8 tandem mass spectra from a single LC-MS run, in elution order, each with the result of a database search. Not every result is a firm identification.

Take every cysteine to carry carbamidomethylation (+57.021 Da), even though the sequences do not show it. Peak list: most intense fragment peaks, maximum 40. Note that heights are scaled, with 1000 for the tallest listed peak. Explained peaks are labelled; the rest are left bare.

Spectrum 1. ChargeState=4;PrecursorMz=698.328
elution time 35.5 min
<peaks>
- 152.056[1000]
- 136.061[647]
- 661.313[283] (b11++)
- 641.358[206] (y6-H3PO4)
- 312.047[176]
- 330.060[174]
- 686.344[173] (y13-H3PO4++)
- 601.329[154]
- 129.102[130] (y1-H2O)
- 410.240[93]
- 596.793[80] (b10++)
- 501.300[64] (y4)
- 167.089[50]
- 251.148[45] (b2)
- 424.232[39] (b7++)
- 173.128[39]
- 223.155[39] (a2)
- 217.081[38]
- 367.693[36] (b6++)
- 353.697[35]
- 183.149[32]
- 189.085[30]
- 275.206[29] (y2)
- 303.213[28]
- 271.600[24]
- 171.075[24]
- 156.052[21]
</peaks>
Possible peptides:
#1 HIKEEPLSEEEPCTSTAIAS(+79.97)PEKK 85%
Formula: C115H189N30O46PS; Species: Homo sapiens; Order not fixed by the main ion series: H1-I2, K3-P6, S8-E10, P12-S20, P21-E22

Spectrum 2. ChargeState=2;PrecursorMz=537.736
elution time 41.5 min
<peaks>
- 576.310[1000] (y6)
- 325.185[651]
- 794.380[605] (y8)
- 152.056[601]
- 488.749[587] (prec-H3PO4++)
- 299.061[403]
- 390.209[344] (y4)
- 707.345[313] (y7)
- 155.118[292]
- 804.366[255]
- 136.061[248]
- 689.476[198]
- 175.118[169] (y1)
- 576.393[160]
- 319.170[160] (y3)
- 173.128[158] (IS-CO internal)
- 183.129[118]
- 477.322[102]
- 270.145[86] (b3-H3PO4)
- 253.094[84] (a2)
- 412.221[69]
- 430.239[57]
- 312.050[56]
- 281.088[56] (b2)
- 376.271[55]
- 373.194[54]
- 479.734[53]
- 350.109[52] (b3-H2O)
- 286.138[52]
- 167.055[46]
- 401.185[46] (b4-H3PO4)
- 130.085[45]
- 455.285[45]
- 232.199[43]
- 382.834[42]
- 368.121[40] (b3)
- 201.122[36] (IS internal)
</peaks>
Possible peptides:
#1 S(+79.97)ISMSVAGSR 99%
Formula: C39H72N13O18PS; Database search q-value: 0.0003; Species: Homo sapiens; Order not fixed by the main ion series: S1-I2, S5-V6, G8-S9

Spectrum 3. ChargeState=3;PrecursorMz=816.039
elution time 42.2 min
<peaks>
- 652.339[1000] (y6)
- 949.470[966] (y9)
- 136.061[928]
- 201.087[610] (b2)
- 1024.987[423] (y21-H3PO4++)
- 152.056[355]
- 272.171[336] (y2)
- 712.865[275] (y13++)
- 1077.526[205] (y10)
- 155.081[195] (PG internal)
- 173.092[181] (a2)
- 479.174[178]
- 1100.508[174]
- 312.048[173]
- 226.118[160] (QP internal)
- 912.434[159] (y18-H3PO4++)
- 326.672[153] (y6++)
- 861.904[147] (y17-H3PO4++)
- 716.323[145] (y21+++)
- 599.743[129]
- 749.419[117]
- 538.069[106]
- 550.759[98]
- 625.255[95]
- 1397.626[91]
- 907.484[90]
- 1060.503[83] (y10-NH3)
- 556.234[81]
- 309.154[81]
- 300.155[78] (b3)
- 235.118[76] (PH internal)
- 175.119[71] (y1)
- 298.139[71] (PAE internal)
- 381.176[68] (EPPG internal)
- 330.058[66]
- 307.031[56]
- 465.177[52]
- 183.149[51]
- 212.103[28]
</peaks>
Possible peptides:
#1 AEVPGATGGDS(+79.97)PHLQPAEPPGEPR 85%
Formula: C101H157N30O39P; Species: Homo sapiens; Order not fixed by the main ion series: A1-E2, P4-S11, P12-L14, P16-E18, P19-E22

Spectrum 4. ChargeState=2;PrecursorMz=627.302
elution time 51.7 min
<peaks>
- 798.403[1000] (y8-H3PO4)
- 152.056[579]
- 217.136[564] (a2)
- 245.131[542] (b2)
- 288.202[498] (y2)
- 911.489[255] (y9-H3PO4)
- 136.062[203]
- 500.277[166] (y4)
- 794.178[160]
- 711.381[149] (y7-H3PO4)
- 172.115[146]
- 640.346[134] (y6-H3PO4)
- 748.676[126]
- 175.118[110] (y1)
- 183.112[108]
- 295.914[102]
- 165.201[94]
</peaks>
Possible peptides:
#1 MLISAAS(+79.97)PDIR 99%
Formula: C50H89N14O19PS; Species: Homo sapiens; Order not fixed by the main ion series: M1-L2, I3-S7, P8-D9

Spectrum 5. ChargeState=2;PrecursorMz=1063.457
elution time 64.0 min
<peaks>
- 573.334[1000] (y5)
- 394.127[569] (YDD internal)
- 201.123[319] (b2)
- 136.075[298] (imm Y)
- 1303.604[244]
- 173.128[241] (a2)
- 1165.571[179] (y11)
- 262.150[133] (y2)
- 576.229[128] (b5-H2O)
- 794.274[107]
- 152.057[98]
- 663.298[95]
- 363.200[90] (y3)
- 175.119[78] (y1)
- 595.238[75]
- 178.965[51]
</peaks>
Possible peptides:
#1 SIYDDISS(+79.97)PGLGST(+79.97)PLTSR 45%
#2 SIYDDISS(+79.97)PGLGS(+79.97)TPLTSR 20%
#3 SIYDDIS(+79.97)SPGLGST(+79.97)PLTSR 10%
Localization is not certain.

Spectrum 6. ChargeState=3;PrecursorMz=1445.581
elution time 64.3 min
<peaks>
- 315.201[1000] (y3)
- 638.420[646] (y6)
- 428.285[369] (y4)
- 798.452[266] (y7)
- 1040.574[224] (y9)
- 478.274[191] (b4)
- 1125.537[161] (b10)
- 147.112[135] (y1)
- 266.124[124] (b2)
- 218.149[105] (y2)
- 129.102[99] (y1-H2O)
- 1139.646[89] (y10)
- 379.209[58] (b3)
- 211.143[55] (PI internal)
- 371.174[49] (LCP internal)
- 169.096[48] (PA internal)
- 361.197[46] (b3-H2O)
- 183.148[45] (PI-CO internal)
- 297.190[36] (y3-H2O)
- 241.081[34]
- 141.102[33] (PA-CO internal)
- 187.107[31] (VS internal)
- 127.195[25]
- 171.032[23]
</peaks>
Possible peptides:
#1 HQIVTMSNDVSEEES(+79.97)EEEEEDS(+79.97)DEEEVELCPILPAK 35%
#2 HQIVTMSNDVS(+79.97)EEESEEEEEDS(+79.97)DEEEVELCPILPAK 20%
#3 HQIVTMSNDVS(+79.97)EEES(+79.97)EEEEEDSDEEEVELCPILPAK 20%
Localization is not certain.

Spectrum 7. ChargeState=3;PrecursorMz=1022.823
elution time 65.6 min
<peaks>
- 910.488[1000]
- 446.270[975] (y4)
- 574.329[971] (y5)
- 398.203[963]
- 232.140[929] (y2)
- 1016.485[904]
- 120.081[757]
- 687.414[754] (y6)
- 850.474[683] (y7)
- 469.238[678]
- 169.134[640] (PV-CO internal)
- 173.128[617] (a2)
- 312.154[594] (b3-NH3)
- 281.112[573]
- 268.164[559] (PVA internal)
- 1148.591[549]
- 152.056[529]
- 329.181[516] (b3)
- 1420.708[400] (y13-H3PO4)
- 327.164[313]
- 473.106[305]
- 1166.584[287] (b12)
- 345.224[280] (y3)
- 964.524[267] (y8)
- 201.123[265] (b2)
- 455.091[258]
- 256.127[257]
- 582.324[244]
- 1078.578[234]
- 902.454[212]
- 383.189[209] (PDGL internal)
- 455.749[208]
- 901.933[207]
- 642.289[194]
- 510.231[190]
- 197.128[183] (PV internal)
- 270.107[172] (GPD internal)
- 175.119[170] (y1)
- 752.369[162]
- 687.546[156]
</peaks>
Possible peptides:
#1 TVQPVAMGPDGLPVDASS(+79.97)VSNNYIQTLGR 50%
#2 TVQPVAMGPDGLPVDASSVS(+79.97)NNYIQTLGR 25%
#3 TVQPVAMGPDGLPVDAS(+79.97)SVSNNYIQTLGR 10%
Localization is not certain.
Species: Homo sapiens

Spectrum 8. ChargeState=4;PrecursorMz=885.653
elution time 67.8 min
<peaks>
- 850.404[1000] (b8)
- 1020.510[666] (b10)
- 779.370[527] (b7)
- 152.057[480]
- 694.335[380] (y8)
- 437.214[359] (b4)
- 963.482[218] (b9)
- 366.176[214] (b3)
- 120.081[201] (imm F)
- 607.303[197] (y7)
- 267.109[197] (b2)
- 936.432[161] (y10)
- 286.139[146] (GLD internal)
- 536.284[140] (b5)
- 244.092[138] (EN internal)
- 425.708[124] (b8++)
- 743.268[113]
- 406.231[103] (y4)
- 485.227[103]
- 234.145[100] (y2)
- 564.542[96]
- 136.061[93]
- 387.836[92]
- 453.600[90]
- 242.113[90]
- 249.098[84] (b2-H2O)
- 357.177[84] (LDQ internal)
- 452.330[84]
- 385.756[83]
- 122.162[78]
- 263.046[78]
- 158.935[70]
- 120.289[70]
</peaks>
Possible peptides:
#1 (+42.01)-SHVAVENALGLDQQFAGLDLNS(+79.97)SDNQSGGSTASK 55%
#2 (+42.01)-SHVAVENALGLDQQFAGLDLNSS(+79.97)DNQSGGSTASK 35%
Localization is not certain.
Species: Homo sapiens

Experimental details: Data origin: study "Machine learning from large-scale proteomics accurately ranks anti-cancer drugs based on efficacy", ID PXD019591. The material is from Homo sapiens. Recorded for this sample: material: cancer cell line. Cleaved with trypsin. Instrument | Q Exactive Plus.